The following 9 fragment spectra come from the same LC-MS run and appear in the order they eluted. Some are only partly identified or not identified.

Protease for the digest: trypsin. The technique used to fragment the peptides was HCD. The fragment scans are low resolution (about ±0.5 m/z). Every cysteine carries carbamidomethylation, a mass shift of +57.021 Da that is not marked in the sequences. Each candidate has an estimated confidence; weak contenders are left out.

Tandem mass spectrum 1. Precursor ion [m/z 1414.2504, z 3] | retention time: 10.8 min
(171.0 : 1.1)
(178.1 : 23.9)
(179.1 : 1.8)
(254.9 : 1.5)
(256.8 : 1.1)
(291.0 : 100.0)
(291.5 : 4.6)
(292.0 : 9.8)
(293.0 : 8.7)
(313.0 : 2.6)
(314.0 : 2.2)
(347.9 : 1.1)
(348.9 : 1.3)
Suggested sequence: none found

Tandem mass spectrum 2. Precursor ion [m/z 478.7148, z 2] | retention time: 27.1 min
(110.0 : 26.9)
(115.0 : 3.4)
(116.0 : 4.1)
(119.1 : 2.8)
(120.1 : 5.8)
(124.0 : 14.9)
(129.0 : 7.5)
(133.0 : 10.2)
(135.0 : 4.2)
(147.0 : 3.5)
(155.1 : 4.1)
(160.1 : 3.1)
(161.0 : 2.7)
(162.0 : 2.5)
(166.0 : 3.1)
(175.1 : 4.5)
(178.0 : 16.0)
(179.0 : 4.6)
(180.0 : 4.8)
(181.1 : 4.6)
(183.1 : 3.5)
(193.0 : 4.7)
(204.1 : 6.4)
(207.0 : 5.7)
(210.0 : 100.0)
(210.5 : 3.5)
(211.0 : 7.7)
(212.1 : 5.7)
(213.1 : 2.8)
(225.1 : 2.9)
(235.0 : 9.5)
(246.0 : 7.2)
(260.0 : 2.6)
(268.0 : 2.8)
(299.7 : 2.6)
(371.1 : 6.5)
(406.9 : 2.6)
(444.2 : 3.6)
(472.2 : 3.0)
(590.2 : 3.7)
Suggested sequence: not identified

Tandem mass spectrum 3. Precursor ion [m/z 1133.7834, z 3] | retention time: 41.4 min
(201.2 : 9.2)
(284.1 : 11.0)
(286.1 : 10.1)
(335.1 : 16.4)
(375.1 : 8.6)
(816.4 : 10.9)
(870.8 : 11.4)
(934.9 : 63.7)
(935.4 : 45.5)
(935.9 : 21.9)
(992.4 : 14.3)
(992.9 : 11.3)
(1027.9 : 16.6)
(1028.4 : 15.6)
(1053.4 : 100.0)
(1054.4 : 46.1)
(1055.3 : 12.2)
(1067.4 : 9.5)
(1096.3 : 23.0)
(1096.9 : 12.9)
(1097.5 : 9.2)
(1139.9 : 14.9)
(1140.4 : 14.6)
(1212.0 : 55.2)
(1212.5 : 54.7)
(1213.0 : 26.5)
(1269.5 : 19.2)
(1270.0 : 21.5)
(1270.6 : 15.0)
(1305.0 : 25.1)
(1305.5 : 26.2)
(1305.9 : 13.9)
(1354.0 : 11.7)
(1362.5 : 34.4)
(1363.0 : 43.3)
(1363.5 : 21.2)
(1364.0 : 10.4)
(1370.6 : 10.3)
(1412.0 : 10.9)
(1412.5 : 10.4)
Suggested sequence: LSTDCVDADGSSHADGAEWTRDPCTACECR
Confidence: 90%
Interpreted peaks: b2 = 201.2 | b3-18 = 284.1 | y2 = 335.1 | y13(2+) or y23(3+) = 870.8 | y15(2+) = 934.9 | y16(2+) = 992.4 | y17(2+) = 1027.9 | y8 = 1053.4 | y8 M+1 = 1054.4 | y28(3+) = 1067.4 | y18(2+) = 1096.9 | y19(2+) = 1139.9 | y21(2+) = 1212.0 | y22(2+) = 1269.5 | y23(2+) = 1305.5 | y24(2+) = 1363.0 | y25(2+) = 1412.0

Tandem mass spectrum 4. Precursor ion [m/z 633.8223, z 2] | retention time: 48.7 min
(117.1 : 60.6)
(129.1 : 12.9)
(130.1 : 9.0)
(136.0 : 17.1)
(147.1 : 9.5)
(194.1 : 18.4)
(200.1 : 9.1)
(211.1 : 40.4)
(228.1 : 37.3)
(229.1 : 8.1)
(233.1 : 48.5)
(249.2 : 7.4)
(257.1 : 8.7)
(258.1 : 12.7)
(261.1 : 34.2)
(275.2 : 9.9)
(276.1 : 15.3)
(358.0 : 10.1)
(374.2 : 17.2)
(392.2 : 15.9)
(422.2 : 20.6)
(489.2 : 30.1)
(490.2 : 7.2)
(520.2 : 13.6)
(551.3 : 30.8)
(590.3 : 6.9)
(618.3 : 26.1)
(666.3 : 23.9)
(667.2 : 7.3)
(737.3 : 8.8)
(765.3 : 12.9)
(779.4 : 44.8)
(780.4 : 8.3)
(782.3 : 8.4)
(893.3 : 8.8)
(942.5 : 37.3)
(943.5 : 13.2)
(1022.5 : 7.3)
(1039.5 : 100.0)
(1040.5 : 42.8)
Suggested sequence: VQPYLDEFQK
Confidence: 99%
Interpreted peaks: y1-18 = 129.1 | imm. Y = 136.0 | y1 = 147.1 | a2 = 200.1 | b2-17 = 211.1 | b2 = 228.1 | y2-18 = 257.1 | y2-17 = 258.1 | y2 = 275.2 | y3 = 422.2 | y8(2+) = 520.2 | y4 = 551.3 | y5 = 666.3 | y5 M+1 = 667.2 | y6 = 779.4 | y6 M+1 = 780.4 | y7 = 942.5 | y7 M+1 = 943.5 | y8-17 = 1022.5 | y8 = 1039.5 | y8 M+1 = 1040.5

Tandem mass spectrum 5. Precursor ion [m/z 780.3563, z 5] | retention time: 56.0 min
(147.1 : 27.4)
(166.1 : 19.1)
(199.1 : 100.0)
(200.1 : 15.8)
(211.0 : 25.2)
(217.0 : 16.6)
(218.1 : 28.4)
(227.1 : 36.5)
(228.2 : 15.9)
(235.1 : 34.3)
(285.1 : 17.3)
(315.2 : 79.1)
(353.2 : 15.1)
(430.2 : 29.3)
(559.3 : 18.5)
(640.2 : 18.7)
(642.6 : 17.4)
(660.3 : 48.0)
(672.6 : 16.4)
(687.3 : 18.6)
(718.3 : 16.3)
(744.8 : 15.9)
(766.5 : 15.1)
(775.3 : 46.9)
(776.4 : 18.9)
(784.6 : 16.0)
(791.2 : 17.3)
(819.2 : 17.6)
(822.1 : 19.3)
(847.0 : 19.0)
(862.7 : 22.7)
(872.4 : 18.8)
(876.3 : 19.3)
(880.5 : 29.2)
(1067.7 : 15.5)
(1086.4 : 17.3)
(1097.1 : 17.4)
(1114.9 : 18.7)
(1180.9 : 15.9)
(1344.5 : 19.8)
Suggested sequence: unknown

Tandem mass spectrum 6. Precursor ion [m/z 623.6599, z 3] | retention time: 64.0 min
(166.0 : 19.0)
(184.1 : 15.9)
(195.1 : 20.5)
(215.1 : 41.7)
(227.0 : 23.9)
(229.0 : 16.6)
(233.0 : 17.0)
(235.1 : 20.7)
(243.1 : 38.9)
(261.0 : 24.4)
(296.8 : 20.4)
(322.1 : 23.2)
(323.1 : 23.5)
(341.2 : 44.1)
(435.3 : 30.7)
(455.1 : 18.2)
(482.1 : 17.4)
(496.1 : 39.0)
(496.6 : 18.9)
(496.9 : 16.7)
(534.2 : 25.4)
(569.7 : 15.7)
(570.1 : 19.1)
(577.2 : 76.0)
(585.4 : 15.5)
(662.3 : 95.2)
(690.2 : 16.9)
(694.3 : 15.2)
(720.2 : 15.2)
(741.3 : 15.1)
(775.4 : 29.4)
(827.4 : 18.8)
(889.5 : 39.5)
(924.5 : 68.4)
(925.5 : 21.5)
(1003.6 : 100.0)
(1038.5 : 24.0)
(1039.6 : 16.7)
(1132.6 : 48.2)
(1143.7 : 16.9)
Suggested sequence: ETQVPYINPHIPFTGR
Confidence: 90%
Interpreted peaks: y2-17 = 215.1 | b3-18 or y9-18(3+) = 341.2 | y5 = 577.2 | y6 = 690.2 | y7 = 827.4 | y8 = 924.5 | y8 M+1 = 925.5 | y9 = 1038.5 | y9 M+1 = 1039.6

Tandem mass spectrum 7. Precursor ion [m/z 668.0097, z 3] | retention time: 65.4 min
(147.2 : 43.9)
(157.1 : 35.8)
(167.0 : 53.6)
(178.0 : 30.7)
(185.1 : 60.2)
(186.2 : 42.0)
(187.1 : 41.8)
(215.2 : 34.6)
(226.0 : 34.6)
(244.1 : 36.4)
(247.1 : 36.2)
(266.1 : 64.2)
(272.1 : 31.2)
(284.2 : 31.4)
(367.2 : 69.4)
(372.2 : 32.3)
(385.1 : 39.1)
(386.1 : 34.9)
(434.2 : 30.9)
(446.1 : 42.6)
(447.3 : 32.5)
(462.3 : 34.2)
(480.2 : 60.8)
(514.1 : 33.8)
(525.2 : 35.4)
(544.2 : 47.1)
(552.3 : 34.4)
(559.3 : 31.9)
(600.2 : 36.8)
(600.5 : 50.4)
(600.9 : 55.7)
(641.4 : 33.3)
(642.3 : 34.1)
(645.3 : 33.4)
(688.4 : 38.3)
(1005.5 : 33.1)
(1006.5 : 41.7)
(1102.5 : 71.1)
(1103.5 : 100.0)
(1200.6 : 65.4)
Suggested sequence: SAPSVTLFPPSTEELNANK
Confidence: 90%
Interpreted peaks: y1 = 147.2 | y4 = 446.1 | y5 = 559.3 | y11(2+) = 600.5 | y6 = 688.4 | y9 = 1005.5 | y10 = 1102.5

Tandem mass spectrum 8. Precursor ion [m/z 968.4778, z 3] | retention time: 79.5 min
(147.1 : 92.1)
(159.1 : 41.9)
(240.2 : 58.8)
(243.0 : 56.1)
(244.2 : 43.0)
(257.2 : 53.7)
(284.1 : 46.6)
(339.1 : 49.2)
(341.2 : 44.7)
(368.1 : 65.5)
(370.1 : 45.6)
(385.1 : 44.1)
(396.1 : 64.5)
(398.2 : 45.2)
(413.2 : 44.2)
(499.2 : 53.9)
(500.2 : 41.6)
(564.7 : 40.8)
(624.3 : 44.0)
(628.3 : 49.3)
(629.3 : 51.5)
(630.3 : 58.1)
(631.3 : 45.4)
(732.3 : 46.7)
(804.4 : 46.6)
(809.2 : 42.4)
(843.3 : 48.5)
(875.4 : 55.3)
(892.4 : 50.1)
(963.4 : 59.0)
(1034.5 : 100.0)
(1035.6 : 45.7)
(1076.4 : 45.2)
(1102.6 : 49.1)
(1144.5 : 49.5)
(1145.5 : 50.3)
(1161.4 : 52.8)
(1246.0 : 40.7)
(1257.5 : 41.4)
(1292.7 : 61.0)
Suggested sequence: AGQGVLTEEEEKELENLAAM(ox)DLELQK
Confidence: 90%
Interpreted peaks: y1 = 147.1 | b3 or y2-18 = 257.2 | b5-17 = 396.1 | b5 = 413.2 | y5 = 630.3 | y7 = 892.4 | y8 = 963.4 | y9 = 1034.5 | y9 M+1 = 1035.6 | y21(2+) = 1246.0

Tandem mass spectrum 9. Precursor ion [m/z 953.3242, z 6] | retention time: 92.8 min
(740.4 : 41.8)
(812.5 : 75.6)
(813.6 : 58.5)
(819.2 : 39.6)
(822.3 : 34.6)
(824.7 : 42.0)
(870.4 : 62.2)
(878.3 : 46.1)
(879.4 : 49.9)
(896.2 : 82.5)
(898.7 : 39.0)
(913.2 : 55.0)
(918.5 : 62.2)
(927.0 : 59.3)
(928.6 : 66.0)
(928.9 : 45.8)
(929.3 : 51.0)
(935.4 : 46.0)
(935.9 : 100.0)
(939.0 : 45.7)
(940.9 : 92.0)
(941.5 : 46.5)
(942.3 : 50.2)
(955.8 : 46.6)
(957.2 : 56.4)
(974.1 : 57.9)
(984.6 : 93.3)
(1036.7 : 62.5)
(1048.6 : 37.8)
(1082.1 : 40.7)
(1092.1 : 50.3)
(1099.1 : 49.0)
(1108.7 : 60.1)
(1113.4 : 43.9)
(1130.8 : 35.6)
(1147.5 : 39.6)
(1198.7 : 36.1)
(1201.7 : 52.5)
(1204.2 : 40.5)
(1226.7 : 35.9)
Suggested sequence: unidentified